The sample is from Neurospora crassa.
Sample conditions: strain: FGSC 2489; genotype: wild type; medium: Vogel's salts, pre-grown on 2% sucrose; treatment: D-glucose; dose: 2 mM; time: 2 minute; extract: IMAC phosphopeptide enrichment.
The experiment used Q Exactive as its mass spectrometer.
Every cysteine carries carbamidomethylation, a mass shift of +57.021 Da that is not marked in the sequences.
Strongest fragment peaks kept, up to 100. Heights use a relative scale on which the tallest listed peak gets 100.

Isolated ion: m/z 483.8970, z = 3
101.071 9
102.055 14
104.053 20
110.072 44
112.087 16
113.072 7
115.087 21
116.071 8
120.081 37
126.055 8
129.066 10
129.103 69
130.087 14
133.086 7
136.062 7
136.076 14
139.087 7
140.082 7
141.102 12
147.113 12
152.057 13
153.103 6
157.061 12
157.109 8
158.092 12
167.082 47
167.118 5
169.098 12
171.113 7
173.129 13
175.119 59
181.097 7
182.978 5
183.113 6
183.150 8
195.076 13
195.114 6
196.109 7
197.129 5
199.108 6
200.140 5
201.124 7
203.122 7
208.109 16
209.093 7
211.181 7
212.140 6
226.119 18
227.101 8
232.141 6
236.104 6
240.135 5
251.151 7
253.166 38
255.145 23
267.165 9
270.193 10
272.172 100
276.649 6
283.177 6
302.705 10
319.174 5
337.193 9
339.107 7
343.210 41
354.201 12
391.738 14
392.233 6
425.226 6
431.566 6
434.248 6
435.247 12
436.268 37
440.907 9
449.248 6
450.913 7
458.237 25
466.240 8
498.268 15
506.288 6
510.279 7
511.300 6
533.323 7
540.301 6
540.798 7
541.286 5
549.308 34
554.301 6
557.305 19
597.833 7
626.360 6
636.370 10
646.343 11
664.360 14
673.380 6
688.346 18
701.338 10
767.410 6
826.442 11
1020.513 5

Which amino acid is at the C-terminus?
Arginine, R.

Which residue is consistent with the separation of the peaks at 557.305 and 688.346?
The two peaks differ by 131.041; this matches methionine (M), residue mass 131.040.

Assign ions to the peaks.
175.12 y1 +R, 272.17 y2 +P, 343.21 y3 +A, 458.24 y4 +D, 557.31 y5 +V, 688.35 y6 +M, 270.19 b2 +RL, 157.11 y1-18, 158.09 y1-17, 255.15 y2-17, 253.17 b2-17, 436.27 b4-98, 533.32 b5-98, 267.17 b5-98^2, 664.36 b6-98, 104.05 M immonium, 112.09 R-17 immonium

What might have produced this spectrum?
RLPS[+79.9663]PMMVDAPR
Confidence in the match: 99%

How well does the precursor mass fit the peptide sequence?
The computed m/z is 483.8963; the error is therefore +1.5 ppm.

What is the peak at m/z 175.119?
Ion: y1. m/z: 175.119. Corresponds to the last residue (R), charge 1+.